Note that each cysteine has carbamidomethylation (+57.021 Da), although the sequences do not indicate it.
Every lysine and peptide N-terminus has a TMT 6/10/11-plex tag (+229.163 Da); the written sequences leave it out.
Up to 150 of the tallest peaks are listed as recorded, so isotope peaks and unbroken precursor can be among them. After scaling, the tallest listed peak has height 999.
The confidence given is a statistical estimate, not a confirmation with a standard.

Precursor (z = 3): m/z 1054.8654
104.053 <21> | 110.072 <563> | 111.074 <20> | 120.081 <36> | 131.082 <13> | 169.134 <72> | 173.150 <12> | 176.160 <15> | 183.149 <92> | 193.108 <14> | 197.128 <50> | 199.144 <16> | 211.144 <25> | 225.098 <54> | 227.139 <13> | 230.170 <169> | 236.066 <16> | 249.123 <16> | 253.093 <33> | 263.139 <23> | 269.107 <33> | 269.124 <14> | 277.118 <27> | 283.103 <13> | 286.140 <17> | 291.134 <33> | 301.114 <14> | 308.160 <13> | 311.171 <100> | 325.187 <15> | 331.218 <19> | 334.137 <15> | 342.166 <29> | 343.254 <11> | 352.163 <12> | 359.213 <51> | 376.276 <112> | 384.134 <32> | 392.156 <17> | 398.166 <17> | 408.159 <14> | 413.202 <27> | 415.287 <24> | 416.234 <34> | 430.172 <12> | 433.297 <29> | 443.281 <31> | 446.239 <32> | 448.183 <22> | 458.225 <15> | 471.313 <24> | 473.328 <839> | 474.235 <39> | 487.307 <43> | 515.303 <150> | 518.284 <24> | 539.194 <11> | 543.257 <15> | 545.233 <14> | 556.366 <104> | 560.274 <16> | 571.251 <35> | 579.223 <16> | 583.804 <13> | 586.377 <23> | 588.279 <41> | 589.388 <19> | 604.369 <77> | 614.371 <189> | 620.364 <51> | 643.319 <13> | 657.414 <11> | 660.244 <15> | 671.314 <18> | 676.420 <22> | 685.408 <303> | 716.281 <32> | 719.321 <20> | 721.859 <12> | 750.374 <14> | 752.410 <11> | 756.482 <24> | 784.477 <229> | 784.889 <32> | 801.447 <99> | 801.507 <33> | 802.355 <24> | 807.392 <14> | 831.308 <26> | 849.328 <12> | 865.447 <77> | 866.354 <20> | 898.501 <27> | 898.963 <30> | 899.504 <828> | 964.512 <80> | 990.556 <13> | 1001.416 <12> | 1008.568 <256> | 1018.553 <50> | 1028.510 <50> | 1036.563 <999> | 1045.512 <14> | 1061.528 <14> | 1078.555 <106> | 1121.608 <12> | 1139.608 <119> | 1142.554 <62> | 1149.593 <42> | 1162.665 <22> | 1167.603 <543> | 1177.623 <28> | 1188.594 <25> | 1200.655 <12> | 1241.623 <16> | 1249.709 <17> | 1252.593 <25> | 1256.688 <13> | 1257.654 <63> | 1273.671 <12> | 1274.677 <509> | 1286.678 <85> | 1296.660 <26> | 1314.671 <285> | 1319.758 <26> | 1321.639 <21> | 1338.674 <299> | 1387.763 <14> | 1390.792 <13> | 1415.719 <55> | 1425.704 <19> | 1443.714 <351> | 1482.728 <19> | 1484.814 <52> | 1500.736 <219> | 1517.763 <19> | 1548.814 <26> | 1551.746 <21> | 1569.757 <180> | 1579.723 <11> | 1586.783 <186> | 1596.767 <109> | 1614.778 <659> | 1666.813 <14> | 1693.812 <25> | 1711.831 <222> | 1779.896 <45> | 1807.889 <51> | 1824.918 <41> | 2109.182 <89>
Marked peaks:
ion	m/z
y_1	376.28
y_2	473.33
y_3	604.37
y_5	865.45
y_6	1028.51
y_7	1142.55
y_8	1241.62
y_9	1338.67
y_11	1548.81
b_1	359.21
b_2	416.23
b_3	515.30
b_4	614.37
b_5	685.41
b_6	784.48
b_7	899.50
b_8	1036.56
b_9	1167.60
b_10	1314.67
b_11	1443.71
b_12	1500.74
b_13	1614.78
b_14	1711.83
b_15	1824.92
y_5-CH4SO	801.45
y_6-CH4SO	964.51
y_7-CH4SO	1078.56
y_8-CH4SO	1177.62
y_9-CH4SO	1274.68
y_9-NH3	1321.64
y_10-CH4SO	1387.76
y_11-CH4SO	1484.81
b_8-H2O	1018.55
b_10-H2O	1296.66
b_11-H2O	1425.70
b_12-H2O	1482.73
b_13-H2O	1596.77
b_14-H2O	1693.81
b_15-NH3	1807.89
a_1	331.22
a_3	487.31
a_4	586.38
a_5	657.41
a_6	756.48
a_8	1008.57
a_9	1139.61
a_10	1286.68
a_11	1415.72
a_13	1586.78
internal PV-CO	169.13
internal PI-CO	183.15
internal PV	197.13
internal VV	199.14
internal PI	211.14
internal DH-CO	225.10
internal FE-CO	249.12
internal DH	253.09
internal HM	269.11
internal GNP	269.12
internal FE	277.12
internal EGN-H2O	283.10
internal AVD	286.14
internal EGN	301.11
internal PVN	311.17
internal NPI	325.19
internal FEG	334.14
internal VDH	352.16
internal DHM	384.13
internal NYN	392.16
internal EGNP	398.17
internal MFE	408.16
internal FEGN	448.18
internal PVNY	474.24
internal NYNM[Oxidation]	539.19
internal PVNYN	588.28
imm. M	104.05
imm. H	110.07
imm. F	120.08
intact tag	230.17
imm. H isotope	111.07
Matches: {"EGVVAVDHMFEGNPIPVNYNM[Oxidation]MPK": "55%", "EGVVAVDHMFEGNPIPVNYNMM[Oxidation]PK": "45%"}

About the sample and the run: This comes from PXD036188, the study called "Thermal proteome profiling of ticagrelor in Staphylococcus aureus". Sampled organism(s): Staphylococcus aureus. Two-dimensional thermal proteome profiling (temperature and ticagrelor concentration) was used to find proteins whose stability or abundance changes when Staphylococcus aureus lysate or live cells are exposed to the antiplatelet drug ticagrelor. This was part of a study of drug combinations in Gram-positive bacteria, where ticagrelor synergised with cationic antibiotics. The digest was prepared with trypsin. Spectrometer: Q Exactive.